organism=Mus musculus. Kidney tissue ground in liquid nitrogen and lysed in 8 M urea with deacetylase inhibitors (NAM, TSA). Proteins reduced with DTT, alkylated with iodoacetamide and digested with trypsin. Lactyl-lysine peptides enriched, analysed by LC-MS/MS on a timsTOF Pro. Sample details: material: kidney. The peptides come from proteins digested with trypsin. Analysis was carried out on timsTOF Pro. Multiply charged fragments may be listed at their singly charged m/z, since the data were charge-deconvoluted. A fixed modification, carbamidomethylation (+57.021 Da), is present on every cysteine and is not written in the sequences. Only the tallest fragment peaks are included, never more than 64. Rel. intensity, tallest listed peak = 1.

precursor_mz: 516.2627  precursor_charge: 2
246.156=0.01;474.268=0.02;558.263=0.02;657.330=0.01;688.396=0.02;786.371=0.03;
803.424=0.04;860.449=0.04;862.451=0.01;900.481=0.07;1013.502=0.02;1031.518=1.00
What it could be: {"GNDRK(+86.04)EAR": 0.35, "NRATDLDAR": 0.20, "anything else": 0.45}
Neutral mass: 1030.511 Da
Labelled peaks (best match): 246.156 [y2], 657.330 [b5], 786.371 [b6], 860.449 [y6], 1031.518 [prec]